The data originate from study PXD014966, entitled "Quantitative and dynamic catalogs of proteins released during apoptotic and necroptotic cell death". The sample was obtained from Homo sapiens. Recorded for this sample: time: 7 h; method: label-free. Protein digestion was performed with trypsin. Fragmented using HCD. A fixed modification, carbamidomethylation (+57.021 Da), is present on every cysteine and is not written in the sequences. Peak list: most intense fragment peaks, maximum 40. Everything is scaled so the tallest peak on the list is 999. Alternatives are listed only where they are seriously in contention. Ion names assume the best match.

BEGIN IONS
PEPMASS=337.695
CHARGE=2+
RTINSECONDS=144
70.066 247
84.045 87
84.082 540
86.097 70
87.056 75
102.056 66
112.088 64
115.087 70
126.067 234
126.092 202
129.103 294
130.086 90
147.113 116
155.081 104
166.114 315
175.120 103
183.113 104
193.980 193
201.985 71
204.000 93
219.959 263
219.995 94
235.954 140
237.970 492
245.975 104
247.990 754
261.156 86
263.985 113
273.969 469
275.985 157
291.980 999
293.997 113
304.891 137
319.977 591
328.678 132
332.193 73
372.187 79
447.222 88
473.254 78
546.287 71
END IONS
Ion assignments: 84.082 imm(K-NH3), 129.103 y1-H2O, 147.113 y1, 130.086 y1-NH3, 447.222 y5, 261.156 y3, 332.193 y4, 546.287 y6
Candidates:
1. KVDAGGK (0.90)
Modifications: none; Molecular formula: C28H51N9O10; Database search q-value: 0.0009; Source protein: Large ribosomal subunit protein eL6 (RPL6, Q02878); Location: 20-26; Precursor neutral mass: 673.375 Da; Residues whose order the peaks leave open: none